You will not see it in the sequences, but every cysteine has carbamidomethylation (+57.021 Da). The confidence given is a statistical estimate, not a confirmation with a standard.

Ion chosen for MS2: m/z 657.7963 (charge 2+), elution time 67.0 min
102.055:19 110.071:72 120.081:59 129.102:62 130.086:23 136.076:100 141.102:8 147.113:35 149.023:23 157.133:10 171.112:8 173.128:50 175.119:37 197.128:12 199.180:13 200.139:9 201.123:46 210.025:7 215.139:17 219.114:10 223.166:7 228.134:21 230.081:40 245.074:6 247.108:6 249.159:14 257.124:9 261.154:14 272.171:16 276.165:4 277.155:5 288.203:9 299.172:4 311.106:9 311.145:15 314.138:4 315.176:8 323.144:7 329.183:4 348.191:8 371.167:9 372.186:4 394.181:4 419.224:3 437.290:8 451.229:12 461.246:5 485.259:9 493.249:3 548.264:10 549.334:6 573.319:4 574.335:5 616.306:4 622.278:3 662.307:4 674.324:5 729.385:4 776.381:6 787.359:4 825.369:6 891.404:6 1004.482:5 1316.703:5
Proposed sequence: YM[Oxidation]IDLDGTENK, 0.99
Modified residues: oxidation on M2; Calculated monoisotopic mass: 1313.5809 Da; Precursor error: -2.2 ppm; Bonds covered: 6 of 10; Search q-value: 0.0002; Observed mass: 1313.578 Da; Residues the ladder does not order: Y1-M2, L5-D6, G7-E9
Fragment ions: 102.055 (imm E), 129.102 (y1-H2O), 130.086 (y1-NH3), 136.076 (imm Y), 147.113 (y1), 247.108 (b2-CH4SO), 261.154 (y2), 311.106 (b2), 323.144 (y6-H2O²⁺), 372.186 (y3-H2O), 548.264 (y5), 776.381 (y7), 891.404 (y8), 1004.482 (y9)

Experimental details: The specimen is from Schistosoma mansoni. Recorded for this sample: material: male posterior third (back end); time: adult, 45 days after mouse infection; sex: male. Proteins were cut into peptides with trypsin.